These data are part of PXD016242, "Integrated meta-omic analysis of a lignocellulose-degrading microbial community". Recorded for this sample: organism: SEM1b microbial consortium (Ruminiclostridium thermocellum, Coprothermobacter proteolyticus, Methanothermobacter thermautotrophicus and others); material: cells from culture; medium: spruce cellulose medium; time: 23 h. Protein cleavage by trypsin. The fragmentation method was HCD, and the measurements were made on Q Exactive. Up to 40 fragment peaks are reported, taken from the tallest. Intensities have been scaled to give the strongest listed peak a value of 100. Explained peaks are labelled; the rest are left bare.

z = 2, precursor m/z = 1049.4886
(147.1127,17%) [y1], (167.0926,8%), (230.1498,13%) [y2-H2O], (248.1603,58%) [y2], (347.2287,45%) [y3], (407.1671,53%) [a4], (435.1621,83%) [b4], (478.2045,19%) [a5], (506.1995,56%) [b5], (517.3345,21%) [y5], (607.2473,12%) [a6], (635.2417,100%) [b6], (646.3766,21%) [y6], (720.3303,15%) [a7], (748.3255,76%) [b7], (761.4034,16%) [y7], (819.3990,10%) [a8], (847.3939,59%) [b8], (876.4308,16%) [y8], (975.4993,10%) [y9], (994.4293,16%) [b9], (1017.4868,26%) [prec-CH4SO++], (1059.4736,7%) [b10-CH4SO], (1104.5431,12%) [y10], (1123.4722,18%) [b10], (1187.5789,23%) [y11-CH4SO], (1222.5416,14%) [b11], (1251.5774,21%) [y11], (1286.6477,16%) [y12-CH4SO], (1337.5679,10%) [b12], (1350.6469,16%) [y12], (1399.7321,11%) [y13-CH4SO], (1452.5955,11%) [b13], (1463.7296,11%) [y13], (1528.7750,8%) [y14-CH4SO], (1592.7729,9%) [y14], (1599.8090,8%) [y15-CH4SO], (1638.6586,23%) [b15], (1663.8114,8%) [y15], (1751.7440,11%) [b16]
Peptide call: [-17.0265]-QEGHAELVM[+15.9949]EVDDEGIVTK 0.99
Theoretical neutral mass: 2096.9572 Da | Error: +2.6 ppm | Backbone bonds with an ion: 15 of 18 | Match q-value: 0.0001 | Protein's organism: Methanothermobacter thermautotrophicus | Precursor neutral mass: 2096.963 Da